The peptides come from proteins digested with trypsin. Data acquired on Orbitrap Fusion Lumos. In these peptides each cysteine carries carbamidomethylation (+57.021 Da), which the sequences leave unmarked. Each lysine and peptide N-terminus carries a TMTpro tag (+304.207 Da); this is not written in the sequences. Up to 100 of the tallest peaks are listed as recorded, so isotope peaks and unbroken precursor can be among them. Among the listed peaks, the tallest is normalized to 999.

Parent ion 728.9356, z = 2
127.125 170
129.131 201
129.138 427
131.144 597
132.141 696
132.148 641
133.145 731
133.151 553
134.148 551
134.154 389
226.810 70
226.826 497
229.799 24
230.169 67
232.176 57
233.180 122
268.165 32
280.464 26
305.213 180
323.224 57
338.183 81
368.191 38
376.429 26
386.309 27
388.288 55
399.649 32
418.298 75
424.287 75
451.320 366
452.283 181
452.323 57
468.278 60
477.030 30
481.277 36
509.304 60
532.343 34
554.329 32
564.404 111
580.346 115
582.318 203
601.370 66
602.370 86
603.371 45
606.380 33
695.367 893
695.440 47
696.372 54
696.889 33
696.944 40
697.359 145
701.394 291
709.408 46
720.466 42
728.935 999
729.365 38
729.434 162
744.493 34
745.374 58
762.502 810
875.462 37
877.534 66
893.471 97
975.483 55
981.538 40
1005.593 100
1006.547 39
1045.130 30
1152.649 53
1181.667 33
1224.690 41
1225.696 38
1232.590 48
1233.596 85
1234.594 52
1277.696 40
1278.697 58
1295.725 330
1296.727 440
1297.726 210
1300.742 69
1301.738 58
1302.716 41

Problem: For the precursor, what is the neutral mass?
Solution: It comes to 1455.857 Da, via (m/z − 1.00728) × 2.

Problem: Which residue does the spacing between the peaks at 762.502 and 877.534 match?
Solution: The gap is 115.032, which matches aspartate (D), residue mass 115.027.

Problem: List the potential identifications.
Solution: FGADPTLK - confident, 99%

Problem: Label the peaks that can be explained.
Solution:
parent++ 728.935
b4 695.367
y4 762.502
reporter 133.145
reporter 132.141
reporter 132.148
reporter 131.144
reporter 133.151
reporter 134.148
reporter 129.138
reporter 134.154
y1 451.320
reporter 129.131
b1 452.283
tag ion 305.213
reporter 127.125
parent++ 13C 729.434
b3 580.346
y2 564.404
y7 1005.593
b6 893.471
a1 424.287
y5 877.534
b2 509.304
y1 13C 452.323
b4 13C 696.372
b7 1006.547
b6-H2O 875.462
y4-H2O 744.493